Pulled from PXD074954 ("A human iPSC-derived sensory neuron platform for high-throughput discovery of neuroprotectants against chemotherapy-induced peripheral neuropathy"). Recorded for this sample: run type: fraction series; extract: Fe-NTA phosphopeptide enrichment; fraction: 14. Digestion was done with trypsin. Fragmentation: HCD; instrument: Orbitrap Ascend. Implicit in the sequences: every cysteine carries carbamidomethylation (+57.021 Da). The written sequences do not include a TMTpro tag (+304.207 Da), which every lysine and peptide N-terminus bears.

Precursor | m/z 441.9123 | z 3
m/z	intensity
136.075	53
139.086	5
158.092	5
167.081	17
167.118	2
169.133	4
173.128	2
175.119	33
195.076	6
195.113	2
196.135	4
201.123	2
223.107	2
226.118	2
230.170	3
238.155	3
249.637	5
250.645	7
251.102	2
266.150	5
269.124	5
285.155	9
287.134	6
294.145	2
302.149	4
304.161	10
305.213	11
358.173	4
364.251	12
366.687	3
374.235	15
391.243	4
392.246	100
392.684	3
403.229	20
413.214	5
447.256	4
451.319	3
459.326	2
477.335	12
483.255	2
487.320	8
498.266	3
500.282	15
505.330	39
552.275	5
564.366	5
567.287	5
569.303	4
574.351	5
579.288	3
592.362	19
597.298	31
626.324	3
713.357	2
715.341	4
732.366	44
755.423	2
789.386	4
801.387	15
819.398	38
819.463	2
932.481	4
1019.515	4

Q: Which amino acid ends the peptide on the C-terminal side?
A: The residue is arginine (R).

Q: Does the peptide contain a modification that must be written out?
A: Modified: yes (dehydration on S5).

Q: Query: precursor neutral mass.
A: The value is 1322.715 Da, the product of (m/z − 1.00728) and 3.

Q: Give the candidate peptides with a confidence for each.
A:
  SLSYS[-18.0106]PVER, very likely

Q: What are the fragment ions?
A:
Imm-Y: 136.075
int S[-18.0106]P-CO: 139.086
y1-NH3: 158.092
int S[-18.0106]P: 167.081
int LS-CO: 173.128
y1: 175.119
int LS: 201.123
int SY-CO: 223.107
y4²⁺: 250.645
int SY: 251.102
int S[-18.0106]PV: 266.150
y5²⁺: 285.155
y2-NH3: 287.134
y2: 304.161
whole tag: 305.213
y6-NH3²⁺: 358.173
a1: 364.251
y6²⁺: 366.687
b1: 392.246
y3: 403.229
a2: 477.335
y4-NH3: 483.255
b2-H2O: 487.320
y4: 500.282
b2: 505.330
y5-NH3: 552.275
a3: 564.366
y5: 569.303
b3-H2O: 574.351
b3: 592.362
y6-NH3: 715.341
y6: 732.366
b4: 755.423
y7-H2O: 801.387
y7: 819.398
y8: 932.481

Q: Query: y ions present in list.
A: y1, y2, y3, y4, y5, y6, y7 and y8.

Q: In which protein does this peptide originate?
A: Serine/arginine repetitive matrix protein 2 (SRRM2, Q9UQ35), residues 2690 to 2698.

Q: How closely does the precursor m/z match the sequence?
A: With a calculated m/z of 441.9124, the error comes to -0.3 ppm.

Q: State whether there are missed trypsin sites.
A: Zero missed sites.